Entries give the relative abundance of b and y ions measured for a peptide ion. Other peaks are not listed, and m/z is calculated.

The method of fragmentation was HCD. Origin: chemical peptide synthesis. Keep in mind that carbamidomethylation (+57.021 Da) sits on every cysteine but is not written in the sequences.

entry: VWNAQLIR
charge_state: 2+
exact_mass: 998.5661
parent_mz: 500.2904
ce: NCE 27
peakList:
  175.119: 5  # y1
  286.155: 29  # b2
  288.203: 4  # y2
  400.198: 5  # b3
  401.287: 5  # y3
  450.756: 9  # y7²⁺
  471.235: 2  # b4
  529.346: 10  # y4
  600.383: 21  # y5
  714.426: 100  # y6
  900.505: 11  # y7

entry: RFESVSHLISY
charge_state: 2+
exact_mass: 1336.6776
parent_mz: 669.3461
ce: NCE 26
peakList:
  182.081: 2  # y1
  269.113: 9  # y2
  382.197: 3  # y3
  422.209: 68  # b7²⁺
  478.751: 100  # b8²⁺
  495.281: 1  # y4
  535.293: 52  # b9²⁺
  578.809: 24  # b10²⁺
  619.320: 3  # b5
  632.340: 2  # y5
  706.352: 8  # b6
  719.372: 1  # y6
  843.411: 12  # b7
  956.495: 8  # b8
  1069.579: 1  # b9

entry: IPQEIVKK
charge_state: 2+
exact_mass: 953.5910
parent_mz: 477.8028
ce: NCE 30
peakList:
  147.113: 8  # y1
  211.144: 3  # b2
  275.208: 3  # y2
  372.734: 1  # y6²⁺
  374.276: 2  # y3
  421.261: 100  # y7²⁺
  468.245: 6  # b4
  487.360: 2  # y4
  581.329: 2  # b5
  616.403: 7  # y5
  680.398: 2  # b6
  744.461: 11  # y6
  841.514: 19  # y7

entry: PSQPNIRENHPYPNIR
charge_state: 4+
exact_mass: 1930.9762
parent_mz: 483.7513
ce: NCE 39
peakList:
  175.119: 19  # y1
  185.092: 5  # b2
  250.153: 4  # y4²⁺
  288.203: 3  # y2
  313.151: 3  # b3
  380.211: 5  # y6²⁺
  402.246: 3  # y3
  499.299: 100  # y4
  518.762: 4  # b9²⁺
  540.618: 3  # y13³⁺
  587.292: 4  # b10²⁺
  662.362: 19  # y5
  704.876: 2  # y11²⁺
  759.415: 33  # y6
  761.897: 3  # y12²⁺
  810.424: 33  # y13²⁺
  896.474: 2  # y7
  922.474: 2  # b8
  1010.517: 2  # y8
  1036.517: 7  # b9

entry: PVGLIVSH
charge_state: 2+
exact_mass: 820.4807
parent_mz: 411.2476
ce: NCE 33
peakList:
  156.077: 100  # y1
  197.128: 22  # b2
  243.109: 87  # y2
  254.150: 21  # b3
  342.177: 34  # y3
  367.234: 13  # b4
  455.261: 12  # y4
  480.318: 6  # b5
  568.345: 4  # y5
  625.367: 30  # y6
  724.435: 12  # y7